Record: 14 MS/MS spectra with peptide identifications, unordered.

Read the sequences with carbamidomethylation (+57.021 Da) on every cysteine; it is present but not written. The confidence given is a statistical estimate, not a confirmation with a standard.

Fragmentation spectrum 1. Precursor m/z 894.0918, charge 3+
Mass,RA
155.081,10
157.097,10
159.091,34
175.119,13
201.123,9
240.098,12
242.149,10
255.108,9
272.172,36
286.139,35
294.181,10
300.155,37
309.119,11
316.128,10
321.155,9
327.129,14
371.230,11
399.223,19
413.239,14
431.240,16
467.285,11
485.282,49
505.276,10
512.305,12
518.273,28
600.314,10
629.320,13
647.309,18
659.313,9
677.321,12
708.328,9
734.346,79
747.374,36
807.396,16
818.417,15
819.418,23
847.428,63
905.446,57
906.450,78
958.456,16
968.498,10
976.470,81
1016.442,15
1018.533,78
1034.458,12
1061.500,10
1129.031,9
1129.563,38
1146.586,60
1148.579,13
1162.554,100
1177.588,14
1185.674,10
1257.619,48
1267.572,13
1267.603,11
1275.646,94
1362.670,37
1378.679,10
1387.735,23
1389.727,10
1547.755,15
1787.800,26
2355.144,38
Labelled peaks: 294.18 is y2+ +FK, 431.24 is y3+ +H, 518.27 is y4+ +S, 647.31 is y5+ +E, 734.35 is y6+ +S, 847.43 is y7+ +I, 976.47 is y8+ +E, 1162.55 is y9+ +W, 1275.65 is y10+ +L, 1362.67 is y11+ +S, 1547.76 is y13+ +GQ, 1129.03 is y20++, 1177.59 is y21++ +P, 327.13 is b4+, 677.32 is b8+, 1034.46 is b11+ +NEN, 1267.57 is b24++, 958.46 is y8-H2O+, 1257.62 is y10-H2O+, 629.32 is y10-H2O++, 309.12 is b4-H2O+, 659.31 is b8-H2O+, 1016.44 is b11-H2O+, 155.08 is internal GP, 157.10 is internal GV, 201.12 is internal SL, 316.13 is internal WE, 505.28 is internal PGPPGV, 159.09 is Imm-W
ID: DGPGPPGVNENVGQSLWEISESHFK
ID confidence: 99%
Theoretical neutral mass: 2679.2565 Da

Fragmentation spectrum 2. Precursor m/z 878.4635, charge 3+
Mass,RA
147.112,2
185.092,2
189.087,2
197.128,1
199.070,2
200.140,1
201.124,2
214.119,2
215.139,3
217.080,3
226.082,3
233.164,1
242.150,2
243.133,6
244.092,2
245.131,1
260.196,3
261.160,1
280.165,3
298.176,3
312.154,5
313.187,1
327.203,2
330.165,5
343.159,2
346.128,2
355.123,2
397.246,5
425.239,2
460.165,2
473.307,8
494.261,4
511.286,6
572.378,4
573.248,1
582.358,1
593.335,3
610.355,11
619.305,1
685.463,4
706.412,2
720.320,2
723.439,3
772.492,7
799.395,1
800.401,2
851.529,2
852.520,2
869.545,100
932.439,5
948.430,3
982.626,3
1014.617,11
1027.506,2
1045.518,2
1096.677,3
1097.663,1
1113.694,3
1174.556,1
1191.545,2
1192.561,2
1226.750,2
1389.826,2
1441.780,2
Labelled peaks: 147.11 is y1+ +K, 260.20 is y2+ +L, 473.31 is y4+ +NV, 572.38 is y5+ +V, 685.46 is y6+ +L, 772.49 is y7+ +S, 869.55 is y8+ +P, 982.63 is y9+ +I, 1096.68 is y10+ +N, 1441.78 is y13+ +SEE, 243.13 is b2+ +LE, 330.17 is b3+ +S, 932.44 is b9+, 1045.52 is b10+ +L, 851.53 is y8-H2O+, 852.52 is y8-NH3+, 312.15 is b3-H2O+, 425.24 is b4-H2O+, 799.40 is b8-H2O+, 1027.51 is b10-H2O+, 215.14 is a2+, 185.09 is internal PS, 189.09 is internal ES-CO, 199.07 is internal ES-H2O, 201.12 is internal SL, 214.12 is internal VN, 217.08 is internal ES, 226.08 is internal EN-H2O, 233.16 is internal LF-CO, 244.09 is internal EN, 245.13 is internal LM, 261.16 is internal LF, 280.17 is internal IPS-H2O, 298.18 is internal IPS, 313.19 is internal VNV, 327.20 is internal LVN, 397.25 is internal PSLV, 460.17 is internal SEEN, 511.29 is internal PSLVN, 610.36 is internal PSLVNV
ID: LESLMGSVDLFSEENIPSLVNVLK
ID confidence: 99%
Theoretical neutral mass: 2632.3670 Da; Protein: Myb-binding protein 1A isoform X3 (Mybbp1a, A0A9J7GDD4); Residues: 228-251

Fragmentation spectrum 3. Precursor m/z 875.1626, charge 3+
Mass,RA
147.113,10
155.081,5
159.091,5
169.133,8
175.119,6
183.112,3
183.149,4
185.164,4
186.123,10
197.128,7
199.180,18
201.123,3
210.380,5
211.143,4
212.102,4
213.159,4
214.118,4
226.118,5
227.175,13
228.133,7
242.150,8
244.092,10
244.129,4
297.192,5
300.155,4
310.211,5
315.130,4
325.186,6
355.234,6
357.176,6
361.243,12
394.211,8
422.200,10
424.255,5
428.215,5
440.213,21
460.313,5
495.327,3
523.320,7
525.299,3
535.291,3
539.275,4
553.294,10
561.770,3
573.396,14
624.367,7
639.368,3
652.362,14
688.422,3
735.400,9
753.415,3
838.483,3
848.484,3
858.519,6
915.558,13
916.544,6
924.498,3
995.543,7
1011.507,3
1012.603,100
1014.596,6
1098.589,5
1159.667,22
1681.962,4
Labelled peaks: 147.11 is y1+ +K, 361.24 is y3+ +TL, 460.31 is y4+ +V, 573.40 is y5+ +L, 688.42 is y6+ +D, 858.52 is y8+ +GL, 915.56 is y9+ +G, 1012.60 is y10+ +P, 1159.67 is y11+ +F, 227.18 is b2+ +IL, 355.23 is b3+ +Q, 199.18 is a2+, 155.08 is internal PG, 169.13 is internal PV-CO, 183.11 is internal VT-H2O, 185.16 is internal VL-CO, 186.12 is internal GK, 197.13 is internal PV, 201.12 is internal VT, 212.10 is internal PGG, 213.16 is internal VL, 214.12 is internal NV, 228.13 is internal LN, 242.15 is internal LQ, 244.09 is internal QD, 310.21 is internal PVL, 315.13 is internal QDA, 325.19 is internal PGGL, 357.18 is internal LQD, 424.26 is internal PVLN, 428.22 is internal LQDA, 440.21 is internal PGGLD, 523.32 is internal PVLNV, 553.29 is internal PGGLDL
ID: ILQDASEGKPVLNVFPGGLDLVTLK
ID confidence: 99%
Theoretical neutral mass: 2622.4633 Da

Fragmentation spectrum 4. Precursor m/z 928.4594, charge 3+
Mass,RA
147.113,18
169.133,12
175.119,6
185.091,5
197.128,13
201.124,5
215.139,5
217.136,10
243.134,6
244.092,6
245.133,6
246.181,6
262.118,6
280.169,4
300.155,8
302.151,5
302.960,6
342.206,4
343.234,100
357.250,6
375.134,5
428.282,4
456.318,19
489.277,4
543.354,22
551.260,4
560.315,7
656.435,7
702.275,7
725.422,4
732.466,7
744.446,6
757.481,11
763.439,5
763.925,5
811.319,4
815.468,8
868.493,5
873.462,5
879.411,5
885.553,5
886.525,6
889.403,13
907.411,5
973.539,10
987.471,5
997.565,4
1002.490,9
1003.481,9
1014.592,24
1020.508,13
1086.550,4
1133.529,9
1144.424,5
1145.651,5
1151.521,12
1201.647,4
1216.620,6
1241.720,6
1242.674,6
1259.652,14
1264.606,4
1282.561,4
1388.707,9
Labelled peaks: 147.11 is y1+ +K, 246.18 is y2+ +V, 343.23 is y3+ +P, 456.32 is y4+ +L, 543.35 is y5+ +S, 656.44 is y6+ +L, 757.48 is y7+ +T, 885.55 is y8+ +Q, 1014.59 is y9+ +E, 1259.65 is y11+ +NM, 1388.71 is y12+ +E, 907.41 is b9+, 1020.51 is b10+ +L, 1151.52 is b11+ +M, 1282.56 is b12+ +M, 997.57 is y9-NH3+, 302.15 is b3-H2O+, 889.40 is b9-H2O+, 1002.49 is b10-H2O+, 1003.48 is b10-NH3+, 1133.53 is b11-H2O+, 169.13 is internal PV-CO, 197.13 is internal PV, 201.12 is internal LS, 215.14 is internal TL, 217.14 is internal LM-CO, 243.13 is internal IE, 244.09 is internal EN, 245.13 is internal LM, 262.12 is internal FN, 375.13 is internal ENM
ID: ATFNSDTGLLMMIENMEQTLSLPVK
ID confidence: 99%
Theoretical neutral mass: 2782.3591 Da

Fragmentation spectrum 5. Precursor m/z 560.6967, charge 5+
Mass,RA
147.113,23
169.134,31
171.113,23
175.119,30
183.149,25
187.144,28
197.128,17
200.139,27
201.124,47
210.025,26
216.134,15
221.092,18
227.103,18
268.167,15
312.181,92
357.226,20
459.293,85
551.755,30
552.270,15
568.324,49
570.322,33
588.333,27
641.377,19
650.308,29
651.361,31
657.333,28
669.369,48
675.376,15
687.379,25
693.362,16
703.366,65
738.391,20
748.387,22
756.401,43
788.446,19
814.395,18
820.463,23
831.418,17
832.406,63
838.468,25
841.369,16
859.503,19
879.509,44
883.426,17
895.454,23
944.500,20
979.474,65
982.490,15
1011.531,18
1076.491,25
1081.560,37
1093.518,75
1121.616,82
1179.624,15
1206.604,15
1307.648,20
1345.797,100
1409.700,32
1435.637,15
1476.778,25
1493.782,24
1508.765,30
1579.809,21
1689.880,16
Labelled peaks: 147.11 is y1+ +K, 459.29 is y4+ +PSK, 588.33 is y5+ +E, 703.37 is y6+ +D, 832.41 is y7+ +E, 979.47 is y8+ +F, 1093.52 is y9+ +N, 1206.60 is y10+ +I, 1307.65 is y11+ +T, 1689.88 is y15+, 201.12 is b2+ +VT, 357.23 is b3+ +R, 568.32 is b5+ +PN, 669.37 is b6+ +T, 756.40 is b7+ +S, 982.49 is b9+ +PE, 570.32 is y5-H2O+, 814.40 is y7-H2O+, 1076.49 is y9-NH3+, 651.36 is b6-H2O+, 738.39 is b7-H2O+, 641.38 is a6+, 169.13 is internal PV-CO, 197.13 is internal PV, 216.13 is internal SK, 227.10 is internal PE
ID: VTRPNTSPEKPVSVTINFEDEPSKK
ID confidence: 99%
Theoretical neutral mass: 2798.4450 Da; Protein: Anion exchange protein (Slc4a7, A0A9J7F1C7); Residues: 1224-1248

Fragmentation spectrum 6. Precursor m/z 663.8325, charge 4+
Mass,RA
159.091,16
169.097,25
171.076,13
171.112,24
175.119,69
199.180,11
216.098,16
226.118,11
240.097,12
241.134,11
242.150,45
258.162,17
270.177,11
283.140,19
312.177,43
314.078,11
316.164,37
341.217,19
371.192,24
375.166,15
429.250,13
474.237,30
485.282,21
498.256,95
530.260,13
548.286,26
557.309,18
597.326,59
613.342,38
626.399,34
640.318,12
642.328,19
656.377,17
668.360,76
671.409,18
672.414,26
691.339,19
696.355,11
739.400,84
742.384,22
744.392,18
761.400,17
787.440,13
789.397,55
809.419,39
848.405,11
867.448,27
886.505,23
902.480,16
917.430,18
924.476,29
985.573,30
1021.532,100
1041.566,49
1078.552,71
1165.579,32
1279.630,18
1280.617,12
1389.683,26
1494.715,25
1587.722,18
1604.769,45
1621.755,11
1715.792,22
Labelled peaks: 175.12 is y1+ +R, 312.18 is y2+ +H, 498.26 is y3+ +W, 597.33 is y4+ +V, 668.36 is y5+ +A, 739.40 is y6+ +A, 867.45 is y7+ +Q, 924.48 is y8+ +G, 1021.53 is y9+ +P, 1078.55 is y10+ +G, 1165.58 is y11+ +S, 1279.63 is y12+ +N, 640.32 is y12++, 1494.72 is y14+ +SQ, 375.17 is b3+ +MKD, 474.24 is b4+ +V, 642.33 is b6+ +PA, 789.40 is b7+ +F, 902.48 is b8+ +L, 1389.68 is y13-H2O+, 1604.77 is y15-H2O+, 761.40 is a7+, 169.10 is internal PA, 171.11 is internal AV, 216.10 is internal QS, 242.15 is internal LQ, 283.14 is internal PGQ, 316.16 is internal PAF, 429.25 is internal PAFL, 557.31 is internal PAFLQ, 159.09 is Imm-W
ID: MKDVPAFLQQSQNSGPGQAAVWHR
ID confidence: 99%
Theoretical neutral mass: 2651.3027 Da

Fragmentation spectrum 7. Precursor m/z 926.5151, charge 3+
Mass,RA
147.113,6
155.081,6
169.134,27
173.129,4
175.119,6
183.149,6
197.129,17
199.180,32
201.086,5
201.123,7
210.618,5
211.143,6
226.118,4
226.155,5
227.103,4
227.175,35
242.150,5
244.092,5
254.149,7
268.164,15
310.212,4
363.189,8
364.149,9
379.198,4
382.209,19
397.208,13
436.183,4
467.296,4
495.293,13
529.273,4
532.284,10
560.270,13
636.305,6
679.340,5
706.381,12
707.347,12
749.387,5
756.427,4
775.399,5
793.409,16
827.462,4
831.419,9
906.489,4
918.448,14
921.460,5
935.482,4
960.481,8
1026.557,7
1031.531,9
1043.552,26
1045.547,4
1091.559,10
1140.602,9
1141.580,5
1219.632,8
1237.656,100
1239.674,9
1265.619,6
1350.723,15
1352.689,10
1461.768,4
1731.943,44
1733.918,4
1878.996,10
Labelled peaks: 147.11 is y1+ +K, 363.19 is y3+ +SE, 706.38 is y6+ +PFV, 793.41 is y7+ +S, 397.21 is y7++, 906.49 is y8+ +L, 1043.55 is y9+ +H, 1140.60 is y10+ +P, 1237.66 is y11+ +P, 1350.72 is y12+ +L, 1731.94 is y16+, 1879.00 is y17+ +F, 1219.63 is y22++, 227.18 is b2+ +LL, 775.40 is y7-H2O+, 1461.77 is y13-NH3+, 199.18 is a2+, 155.08 is internal PG, 169.13 is internal PV-CO, 173.13 is internal LS-CO, 183.15 is internal LP-CO, 197.13 is internal PV, 201.09 is internal AE, 201.12 is internal LS, 211.14 is internal LP, 242.15 is internal QL, 254.15 is internal PGV, 268.16 is internal PVA, 310.21 is internal LPV, 364.15 is internal AEY, 382.21 is internal PGVQ, 495.29 is internal PGVQL, 532.28 is internal PPHLS, 560.27 is internal PVAEY
ID: LLLPVAEYFPGVQLPPHLSPFVSEK
ID confidence: 99%
Theoretical neutral mass: 2776.5204 Da

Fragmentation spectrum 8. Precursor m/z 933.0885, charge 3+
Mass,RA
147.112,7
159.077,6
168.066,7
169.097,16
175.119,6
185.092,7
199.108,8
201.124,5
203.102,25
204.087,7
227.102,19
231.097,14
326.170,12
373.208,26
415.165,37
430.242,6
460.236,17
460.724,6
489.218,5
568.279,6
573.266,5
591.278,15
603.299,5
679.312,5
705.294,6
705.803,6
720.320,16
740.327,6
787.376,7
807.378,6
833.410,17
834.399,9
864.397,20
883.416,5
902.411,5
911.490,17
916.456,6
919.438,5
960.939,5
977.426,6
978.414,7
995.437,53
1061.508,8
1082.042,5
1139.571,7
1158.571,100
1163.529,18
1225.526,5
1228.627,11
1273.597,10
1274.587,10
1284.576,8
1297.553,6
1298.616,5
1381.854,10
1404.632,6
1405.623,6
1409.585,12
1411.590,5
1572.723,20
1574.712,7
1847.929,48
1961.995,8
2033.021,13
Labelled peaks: 147.11 is y1+ +K, 373.21 is y3+ +PE, 460.24 is y4+ +S, 591.28 is y5+ +M, 720.32 is y6+ +E, 833.41 is y7+ +L, 1061.51 is y9+ +EV, 1158.57 is y10+ +P, 1273.60 is y11+ +D, 1404.63 is y12+ +M, 1572.72 is y14+ +PA, 231.10 is b2+ +TE, 1225.53 is b12+, 573.27 is y5-H2O+, 203.10 is a2+, 326.17 is internal PEV, 415.17 is internal PAMD
ID: TEPGTATNHQGMPAMDPEVLEMSPEK
ID confidence: 90%
Theoretical neutral mass: 2796.2405 Da

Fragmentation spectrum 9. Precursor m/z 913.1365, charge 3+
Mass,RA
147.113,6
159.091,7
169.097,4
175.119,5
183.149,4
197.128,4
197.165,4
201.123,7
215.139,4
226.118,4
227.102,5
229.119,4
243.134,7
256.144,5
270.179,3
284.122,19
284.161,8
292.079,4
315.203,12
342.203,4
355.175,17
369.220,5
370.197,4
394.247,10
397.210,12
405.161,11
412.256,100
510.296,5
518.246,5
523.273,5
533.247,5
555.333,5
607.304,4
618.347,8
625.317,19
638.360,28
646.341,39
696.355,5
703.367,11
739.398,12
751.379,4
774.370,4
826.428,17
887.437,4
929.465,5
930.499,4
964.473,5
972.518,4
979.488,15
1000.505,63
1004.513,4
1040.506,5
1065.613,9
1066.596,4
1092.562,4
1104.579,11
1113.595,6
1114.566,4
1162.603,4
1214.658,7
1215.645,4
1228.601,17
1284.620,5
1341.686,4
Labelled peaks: 147.11 is y1+ +K, 315.20 is y3+ +PA, 412.26 is y4+ +P, 638.36 is y6+ +PE, 739.40 is y7+ +T, 370.20 is y7++, 826.43 is y8+ +S, 1113.60 is y11+ +LSS, 1228.60 is y12+ +D, 1341.69 is y13+ +L, 533.25 is b4+, 646.34 is b5+ +L, 929.47 is b7+ +PW, 1000.51 is b8+ +A, 201.12 is y2-NH3+, 394.25 is y4-H2O+, 618.35 is a5+, 972.52 is a8+, 169.10 is internal AP, 227.10 is internal PE, 229.12 is internal DL, 284.12 is internal PAD, 292.08 is internal CM, 342.20 is internal DLL, 355.18 is internal PWA, 397.21 is internal PADL, 405.16 is internal CML, 518.25 is internal CMLL, 625.32 is internal PADLLD, 159.09 is Imm-W
ID: KCMLLPWAPADLLDLSSSTPEPPAK
ID confidence: 99%
Theoretical neutral mass: 2736.3867 Da; Protein: Tubulin tyrosine ligase-like family, member 12 (Ttll12, G3HXU0); Residues: 264-288

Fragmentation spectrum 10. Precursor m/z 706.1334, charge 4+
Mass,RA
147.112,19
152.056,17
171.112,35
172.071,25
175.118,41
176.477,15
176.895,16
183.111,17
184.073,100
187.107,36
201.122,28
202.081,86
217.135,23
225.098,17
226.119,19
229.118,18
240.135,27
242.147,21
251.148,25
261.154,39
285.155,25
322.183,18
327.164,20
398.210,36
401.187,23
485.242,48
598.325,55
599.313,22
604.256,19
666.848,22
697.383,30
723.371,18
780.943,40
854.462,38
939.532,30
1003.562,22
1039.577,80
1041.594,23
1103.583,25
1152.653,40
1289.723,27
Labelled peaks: 147.11 is y1+ +K, 261.15 is y2+ +N, 398.21 is y3+ +H, 485.24 is y4+ +S, 598.33 is y5+ +L, 697.38 is y6+ +V, 1039.58 is y9+ +TQL, 1152.65 is y10+ +I, 1289.72 is y11+ +H, 780.94 is y14++ +SLA, 939.53 is y17++ +GLF, 1103.58 is y20++ +DVN, 171.11 is b2+ +GI, 854.46 is b24+++, 240.14 is b3-H2O+, 172.07 is internal NG, 183.11 is internal IS-H2O, 201.12 is internal IS, 202.08 is internal SN, 225.10 is internal SH, 229.12 is internal LD, 242.15 is internal QL, 251.15 is internal HI, 285.16 is internal NGL, 322.18 is internal LAH
ID: GISNMLDVNGLFSLAHITQLVLSHNK
ID confidence: 90%
Theoretical neutral mass: 2820.4956 Da; Protein: Ras suppressor protein 1 (Rsu1, G3HN65); Residues: 26-51

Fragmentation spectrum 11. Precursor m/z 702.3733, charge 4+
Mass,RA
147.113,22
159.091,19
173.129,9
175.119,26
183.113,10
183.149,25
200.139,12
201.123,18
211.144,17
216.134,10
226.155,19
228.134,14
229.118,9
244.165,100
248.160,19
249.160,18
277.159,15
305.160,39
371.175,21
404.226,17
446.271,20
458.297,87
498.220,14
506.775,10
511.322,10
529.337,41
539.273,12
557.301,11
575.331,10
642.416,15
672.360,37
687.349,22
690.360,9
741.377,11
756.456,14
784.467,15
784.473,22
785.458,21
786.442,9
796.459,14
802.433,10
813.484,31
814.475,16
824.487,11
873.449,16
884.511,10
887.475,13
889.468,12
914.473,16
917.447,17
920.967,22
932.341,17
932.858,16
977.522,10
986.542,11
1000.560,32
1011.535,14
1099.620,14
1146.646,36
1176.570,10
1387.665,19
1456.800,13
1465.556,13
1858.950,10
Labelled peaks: 147.11 is y1+ +K, 248.16 is y2+ +T, 458.30 is y4+ +PL, 529.34 is y5+ +A, 642.42 is y6+ +L, 756.46 is y7+ +N, 813.48 is y8+ +G, 1011.54 is y18++, 216.13 is b2+ +SK, 672.36 is b6+, 914.47 is b8+ +LE, 1099.62 is b10+ +GK, 1456.80 is b13+ +PIF, 887.48 is b24+++, 511.32 is y5-H2O+, 796.46 is y8-NH3+
ID: SKDIEVLEGKPIFVDCYGNLAPLTK
ID confidence: 99%
Theoretical neutral mass: 2805.4623 Da

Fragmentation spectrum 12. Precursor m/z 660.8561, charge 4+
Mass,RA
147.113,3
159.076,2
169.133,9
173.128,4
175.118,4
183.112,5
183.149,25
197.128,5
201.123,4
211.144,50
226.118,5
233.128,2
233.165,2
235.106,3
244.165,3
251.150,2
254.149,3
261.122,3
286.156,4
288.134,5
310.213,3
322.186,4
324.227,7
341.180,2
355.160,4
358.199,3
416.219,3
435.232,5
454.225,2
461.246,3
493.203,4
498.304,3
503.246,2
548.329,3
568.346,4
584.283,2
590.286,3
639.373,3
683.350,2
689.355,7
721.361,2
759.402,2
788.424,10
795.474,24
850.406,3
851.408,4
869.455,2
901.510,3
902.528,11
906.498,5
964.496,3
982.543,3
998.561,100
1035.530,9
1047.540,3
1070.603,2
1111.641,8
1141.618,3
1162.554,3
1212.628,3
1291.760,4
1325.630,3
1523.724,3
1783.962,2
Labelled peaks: 147.11 is y1+ +K, 498.30 is y4+ +HIT, 795.47 is y7+ +PSL, 1070.60 is y9+ +FQ, 201.12 is b2+ +LS, 906.50 is y8-NH3+, 183.11 is b2-H2O+, 254.15 is b3-H2O+, 341.18 is b4-H2O+, 173.13 is a2+, 244.17 is a3+
ID: LSASPQEVGKPYLEAFQPSLHITK
ID confidence: 90%
Theoretical neutral mass: 2639.3959 Da

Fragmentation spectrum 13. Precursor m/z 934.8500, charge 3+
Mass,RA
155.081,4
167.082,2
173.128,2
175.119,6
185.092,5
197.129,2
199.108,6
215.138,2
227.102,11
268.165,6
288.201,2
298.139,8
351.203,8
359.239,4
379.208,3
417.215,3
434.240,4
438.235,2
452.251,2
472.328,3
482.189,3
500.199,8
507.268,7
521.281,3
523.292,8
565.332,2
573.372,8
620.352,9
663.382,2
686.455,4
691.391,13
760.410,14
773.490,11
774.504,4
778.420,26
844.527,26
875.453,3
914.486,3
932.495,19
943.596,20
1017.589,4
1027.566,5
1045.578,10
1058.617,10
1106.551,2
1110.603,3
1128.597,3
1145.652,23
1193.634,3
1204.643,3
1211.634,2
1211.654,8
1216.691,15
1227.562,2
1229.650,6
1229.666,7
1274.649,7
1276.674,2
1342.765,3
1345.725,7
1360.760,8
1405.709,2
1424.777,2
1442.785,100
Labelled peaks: 175.12 is y1+ +R, 288.20 is y2+ +L, 359.24 is y3+ +A, 472.33 is y4+ +L, 573.37 is y5+ +T, 686.46 is y6+ +I, 773.49 is y7+ +S, 844.53 is y8+ +A, 943.60 is y9+ +V, 1058.62 is y10+ +D, 1145.65 is y11+ +S, 1216.69 is y12+ +A, 1345.73 is y13+ +E, 1442.79 is y14+ +P, 379.21 is b4+, 507.27 is b5+ +Q, 620.35 is b6+ +L, 691.39 is b7+ +A, 778.42 is b8+ +S, 438.24 is b9++ +P, 932.50 is b10+ +G, 1045.58 is b11+ +L, 523.29 is b11++, 1360.76 is b14+ +TTL, 1424.78 is y14-H2O+, 760.41 is b8-H2O+, 914.49 is b10-H2O+, 1027.57 is b11-H2O+, 1229.67 is b13-H2O+, 1017.59 is a11+, 155.08 is internal PG, 167.08 is internal SP-H2O, 185.09 is internal SP, 197.13 is internal LT-H2O, 199.11 is internal PE-CO, 215.14 is internal LT, 227.10 is internal PE, 268.17 is internal PGL, 298.14 is internal PEA, 500.20 is internal PEASD
ID: GLAHQLASPGLTTLPEASDVASITLALR
ID confidence: 99%
Theoretical neutral mass: 2801.5287 Da

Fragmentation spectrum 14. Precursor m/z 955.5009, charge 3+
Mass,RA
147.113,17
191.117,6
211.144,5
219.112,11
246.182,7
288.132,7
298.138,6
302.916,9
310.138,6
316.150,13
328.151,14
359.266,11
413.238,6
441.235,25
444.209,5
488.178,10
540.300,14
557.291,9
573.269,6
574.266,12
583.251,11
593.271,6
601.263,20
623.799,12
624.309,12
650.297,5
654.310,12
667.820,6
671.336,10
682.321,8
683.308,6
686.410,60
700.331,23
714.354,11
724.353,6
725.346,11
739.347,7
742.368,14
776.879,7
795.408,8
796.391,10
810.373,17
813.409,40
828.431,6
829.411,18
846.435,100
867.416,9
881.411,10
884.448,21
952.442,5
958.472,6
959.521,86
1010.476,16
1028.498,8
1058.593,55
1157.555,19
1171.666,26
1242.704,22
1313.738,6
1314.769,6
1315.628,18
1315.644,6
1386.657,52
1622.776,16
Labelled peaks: 147.11 is y1+ +K, 246.18 is y2+ +V, 359.27 is y3+ +L, 686.41 is y6+ +PTE, 846.44 is y7+ +C, 959.52 is y8+ +L, 1058.59 is y9+ +V, 1171.67 is y10+ +L, 1242.70 is y11+ +A, 1313.74 is y12+ +A, 316.15 is b3+ +LSD, 557.29 is b5+ +LQ, 671.34 is b6+ +N, 742.37 is b7+ +A, 813.41 is b8+ +A, 884.45 is b9+ +A, 1028.50 is b11+ +GS, 1622.78 is b17+, 828.43 is y7-H2O+, 829.41 is y7-NH3+, 298.14 is b3-H2O+, 654.31 is b6-NH3+, 724.35 is b7-H2O+, 725.35 is b7-NH3+, 795.41 is b8-H2O+, 796.39 is b8-NH3+, 867.42 is b9-NH3+, 1010.48 is b11-H2O+, 1157.56 is b12-H2O+, 1315.63 is b14-H2O+, 1386.66 is b15-H2O+, 191.12 is internal FA-CO, 219.11 is internal FA, 310.14 is internal PTE-H2O, 328.15 is internal PTE, 441.24 is internal PTEL, 444.21 is internal SDLQ, 488.18 is internal CPTE, 540.30 is internal PTELV
ID: LSDLQNAAAGSFASAFAALVLCPTELVK
ID confidence: 99%
Theoretical neutral mass: 2863.4790 Da

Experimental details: Sample species: Cricetulus griseus. The study asks why mutant Chinese hamster ovary cells (CHO-MG) take up less polyamine and resist the polyamine synthesis inhibitor MGBG. Label-free membrane proteomics compared four biological replicates each of wild-type CHO and CHO-MG cells, alongside genome sequencing and knockdown or complementation of ATP13A3. Protein digestion was performed with trypsin. The data come from Q Exactive HF. The peak lists were processed by MaxQuant, which moves fragments of known charge to their 1+ m/z.